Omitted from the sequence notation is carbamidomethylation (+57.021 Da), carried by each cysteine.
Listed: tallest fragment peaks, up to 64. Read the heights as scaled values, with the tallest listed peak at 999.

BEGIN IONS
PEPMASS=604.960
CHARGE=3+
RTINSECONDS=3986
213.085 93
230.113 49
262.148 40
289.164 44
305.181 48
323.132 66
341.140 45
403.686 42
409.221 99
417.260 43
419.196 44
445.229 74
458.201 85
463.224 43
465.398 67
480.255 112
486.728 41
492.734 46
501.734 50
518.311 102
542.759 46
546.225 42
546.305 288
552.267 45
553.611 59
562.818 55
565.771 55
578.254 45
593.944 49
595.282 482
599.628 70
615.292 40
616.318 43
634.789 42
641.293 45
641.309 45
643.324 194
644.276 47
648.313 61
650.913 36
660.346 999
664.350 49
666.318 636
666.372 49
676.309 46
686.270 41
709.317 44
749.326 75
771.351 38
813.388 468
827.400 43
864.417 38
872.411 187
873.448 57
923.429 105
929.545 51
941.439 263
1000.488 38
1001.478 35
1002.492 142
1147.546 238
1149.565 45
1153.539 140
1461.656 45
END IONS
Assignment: RFLENPDQFADAFSR - confident
Modifications: none
Matched intensity: 69%
Bond coverage: 10 of 14
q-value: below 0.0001
Protein's organism: Flavobacterium johnsoniae
Measured neutral mass: 1811.858 Da
Residues the ladder does not order: R1-L3, P6-D7, S14-R15
Fragment assignments: y2 (262.148); y3 (409.221); y4 (480.255); y5 (595.282); y6 (666.318); y7 (813.388); y8 (941.439); y10 (1153.539); b3 (417.260); b4 (546.305); b5 (660.346); b7 (872.411); b8 (1000.488); b9 (1147.546); y4-NH3 (463.224); y5-NH3 (578.254); y6-H2O (648.313); y8-H2O (923.429); b5-NH3 (643.324); b9-NH3++ (565.771); a4 (518.311); int. PD (213.085)

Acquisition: The analysed material came from Flavobacterium johnsoniae. Sample details: medium: CYE medium. Protease: trypsin. Run on timsTOF Pro.